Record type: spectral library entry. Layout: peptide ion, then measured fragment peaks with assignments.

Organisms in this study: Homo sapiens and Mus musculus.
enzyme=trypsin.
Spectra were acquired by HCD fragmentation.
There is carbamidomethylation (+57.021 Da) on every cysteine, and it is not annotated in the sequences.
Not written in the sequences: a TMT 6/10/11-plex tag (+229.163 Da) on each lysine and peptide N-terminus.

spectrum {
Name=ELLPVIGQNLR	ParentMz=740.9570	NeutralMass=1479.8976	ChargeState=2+
M/Z abundance Ion
158.092 39 y1-NH3
169.133 37
175.118 231 y1
175.156 49
186.153 42
188.159 75
230.170 893 whole tag
248.180 68
273.212 168
288.203 44 y2
301.207 364
310.212 39 int. LPV
329.237 60
331.218 207 a1
341.721 47
344.249 111
359.213 600 b1
368.193 48
372.245 540
376.275 139
385.220 89 y3-NH3
413.213 50 int. IGQN
433.297 999
444.302 157 a2
457.333 82
471.307 44
472.297 794 b2
485.329 199
495.291 37 int. PVIGQ
513.360 40
548.324 198
557.385 119 a3
585.381 669 b3
587.328 89 y5
600.356 902
682.433 66 b4
695.392 214
700.411 80 y6
719.948 47
731.933 125
758.441 47
781.502 297 b5
786.435 164
799.478 45 y7
879.502 87 y8-NH3
881.471 424
894.584 122 b6
896.532 937 y8
933.500 82
951.607 69 b7
996.499 230
1009.615 247 y9
1048.530 342
1105.544 39
1109.582 112
1122.698 237 y10
1123.715 37
1180.619 113
1193.714 36 b9
1251.700 145
1306.725 72
1322.745 265
1323.745 504
1326.749 405
}
Estimated confidence: 0.99

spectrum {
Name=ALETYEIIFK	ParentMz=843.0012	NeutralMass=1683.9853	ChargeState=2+
M/Z abundance Ion
110.070 89
120.080 44 imm(F)
136.075 80 imm(Y)
159.091 37
175.118 89
175.156 53
178.294 61
178.309 43
188.158 76
219.933 36
230.145 67
230.169 999 whole tag
246.155 182
248.179 70
273.211 176 a1
301.206 438 b1
301.243 58
331.217 79
343.252 57
359.212 48
376.275 353 y1
386.298 75 a2
394.161 42 int. ETY
414.290 214 b2
430.290 43
515.340 75 a3
523.344 371 y2
543.333 350 b3
559.324 62
616.381 49 a4
626.368 41 b4-H2O
636.429 230 y3
644.380 202 b4
674.379 40
678.330 133
735.432 53
749.510 121 y4
779.445 50 a5
788.400 91
807.444 143 b5
808.461 43
811.445 55
833.979 71
878.551 76 y5
901.474 48
902.494 72
908.492 106 a6
936.484 586 b6
994.535 104
1021.567 53 a7
1032.522 63
1033.518 70
1041.612 106 y6
1049.567 342 b7
1142.656 130 y7
1146.612 47
1162.651 217 b8
1271.695 61 y8
1309.717 52 b9
1384.782 62 y9
1526.861 90
1527.859 131
1528.867 135
1530.873 120
}
Estimated confidence: 0.99